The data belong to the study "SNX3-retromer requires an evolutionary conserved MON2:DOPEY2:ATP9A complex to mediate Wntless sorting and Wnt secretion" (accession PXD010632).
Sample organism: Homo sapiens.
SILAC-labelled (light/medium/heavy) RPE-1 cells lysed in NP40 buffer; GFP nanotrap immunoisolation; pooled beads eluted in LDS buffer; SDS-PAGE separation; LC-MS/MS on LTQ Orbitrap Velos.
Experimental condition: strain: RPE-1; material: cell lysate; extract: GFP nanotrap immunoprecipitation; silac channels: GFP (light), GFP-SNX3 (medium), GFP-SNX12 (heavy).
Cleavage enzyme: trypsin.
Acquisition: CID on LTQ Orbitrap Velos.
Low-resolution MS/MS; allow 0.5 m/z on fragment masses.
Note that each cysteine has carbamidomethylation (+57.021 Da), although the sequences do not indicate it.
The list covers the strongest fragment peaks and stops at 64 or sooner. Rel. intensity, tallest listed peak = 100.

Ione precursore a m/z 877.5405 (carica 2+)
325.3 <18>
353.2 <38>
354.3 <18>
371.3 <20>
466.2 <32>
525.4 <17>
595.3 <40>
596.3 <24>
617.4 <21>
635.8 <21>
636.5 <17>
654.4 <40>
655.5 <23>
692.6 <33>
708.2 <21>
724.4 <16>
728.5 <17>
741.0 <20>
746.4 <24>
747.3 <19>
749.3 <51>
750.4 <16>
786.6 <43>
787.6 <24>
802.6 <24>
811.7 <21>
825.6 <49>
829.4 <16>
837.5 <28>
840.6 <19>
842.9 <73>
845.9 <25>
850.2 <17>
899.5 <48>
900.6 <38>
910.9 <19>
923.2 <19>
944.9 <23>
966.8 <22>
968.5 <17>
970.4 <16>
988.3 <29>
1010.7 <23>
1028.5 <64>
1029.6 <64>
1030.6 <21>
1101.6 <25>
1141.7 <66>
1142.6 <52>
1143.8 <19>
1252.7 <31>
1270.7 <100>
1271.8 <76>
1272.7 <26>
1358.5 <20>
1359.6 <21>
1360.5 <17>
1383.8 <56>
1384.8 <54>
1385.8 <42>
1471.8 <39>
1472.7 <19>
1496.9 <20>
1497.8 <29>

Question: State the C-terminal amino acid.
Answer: K = lysine.

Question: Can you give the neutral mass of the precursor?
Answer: Taking the proton mass 1.00728 off the m/z and then multiplying by 2 gives 1753.066 Da.

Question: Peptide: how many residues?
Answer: 14 residues in total.

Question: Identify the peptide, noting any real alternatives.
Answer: EQIIELELK[Label:2H(4)]EEIK[Label:2H(4)]K[Label:2H(4)], confident, 99%

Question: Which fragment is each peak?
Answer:
371.3 → b3
466.2 → b4-H2O
525.4 → y4
595.3 → b5-H2O
635.8 → y10^2
654.4 → y5
692.6 → y11^2
749.3 → y12^2
786.6 → y6
787.6 → y6 M+1
802.6 → b13^2
837.5 → b7-H2O
899.5 → y7
968.5 → b8
1028.5 → y8
1141.7 → y9
1142.6 → y9 M+1
1270.7 → y10
1271.8 → y10 M+1
1383.8 → y11
1384.8 → y11 M+1
1471.8 → b12
1472.7 → b12 M+1
1496.9 → y12

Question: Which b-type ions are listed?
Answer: b3, b8, b12 and b13.

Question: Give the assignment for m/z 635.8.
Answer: That's y10^2 at m/z 635.8, in other words the last 10 residues (ELELKEEIKK), charge 2+.

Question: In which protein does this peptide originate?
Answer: Stalled ribosome sensor GCN1 (GCN1, Q92616), residues 803 to 816.

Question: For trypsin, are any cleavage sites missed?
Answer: No missed sites.